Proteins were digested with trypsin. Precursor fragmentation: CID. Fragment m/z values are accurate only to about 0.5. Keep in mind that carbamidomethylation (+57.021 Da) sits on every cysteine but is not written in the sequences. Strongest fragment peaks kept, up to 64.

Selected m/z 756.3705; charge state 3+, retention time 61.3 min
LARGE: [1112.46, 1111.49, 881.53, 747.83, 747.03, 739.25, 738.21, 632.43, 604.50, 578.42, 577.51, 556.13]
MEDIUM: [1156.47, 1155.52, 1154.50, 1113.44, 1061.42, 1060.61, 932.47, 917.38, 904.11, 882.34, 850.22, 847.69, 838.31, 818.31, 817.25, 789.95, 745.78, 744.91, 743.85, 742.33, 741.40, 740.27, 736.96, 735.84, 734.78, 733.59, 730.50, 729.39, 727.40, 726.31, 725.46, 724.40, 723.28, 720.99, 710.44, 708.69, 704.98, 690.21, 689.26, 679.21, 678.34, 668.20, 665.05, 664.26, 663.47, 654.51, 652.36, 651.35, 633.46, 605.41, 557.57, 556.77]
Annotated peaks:
632.43 y5
932.47 y9
1060.61 y10
604.50 b10++
789.95 b14++
1061.42 b19++
689.26 y6 or y13++
633.46 y5 iso1
Possible identities:
1. IFRPDNFVFAQN[+0.9840]GAGNNWAK (speculative)